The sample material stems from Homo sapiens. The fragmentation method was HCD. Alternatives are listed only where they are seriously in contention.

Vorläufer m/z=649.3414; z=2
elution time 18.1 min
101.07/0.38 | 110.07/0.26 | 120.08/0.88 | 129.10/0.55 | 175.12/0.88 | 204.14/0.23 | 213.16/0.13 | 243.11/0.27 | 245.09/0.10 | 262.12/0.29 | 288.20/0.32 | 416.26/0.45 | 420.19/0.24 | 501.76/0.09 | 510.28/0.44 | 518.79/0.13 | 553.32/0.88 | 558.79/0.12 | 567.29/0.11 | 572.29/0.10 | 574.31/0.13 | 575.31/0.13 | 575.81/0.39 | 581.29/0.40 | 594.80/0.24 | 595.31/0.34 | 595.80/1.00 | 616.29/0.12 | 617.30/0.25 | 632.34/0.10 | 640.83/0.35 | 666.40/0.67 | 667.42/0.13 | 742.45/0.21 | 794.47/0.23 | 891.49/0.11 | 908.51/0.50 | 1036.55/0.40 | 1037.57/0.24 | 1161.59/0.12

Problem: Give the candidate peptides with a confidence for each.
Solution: FNQNQLHQLR
ID confidence: confident

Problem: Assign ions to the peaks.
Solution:
- 120.08: imm F
- 175.12: y1
- 553.32: y4
- 666.40: y5
- 908.51: y7
- 416.26: y3
- 510.28: y8-NH3++
- 1036.55: y8
- 575.81: y9++
- 101.07: imm Q
- 640.83: precursor-NH3++
- 288.20: y2
- 262.12: b2
- 243.11: internal-NQ
- 110.07: imm H
- 794.47: y6
- 518.79: y8++
- 891.49: y7-NH3
- 567.29: y9-NH3++
- 245.09: b2-NH3

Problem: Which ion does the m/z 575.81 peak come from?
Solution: You are looking at y9++ at m/z 575.81, which corresponds to the last 9 residues (NQNQLHQLR), charge 2+.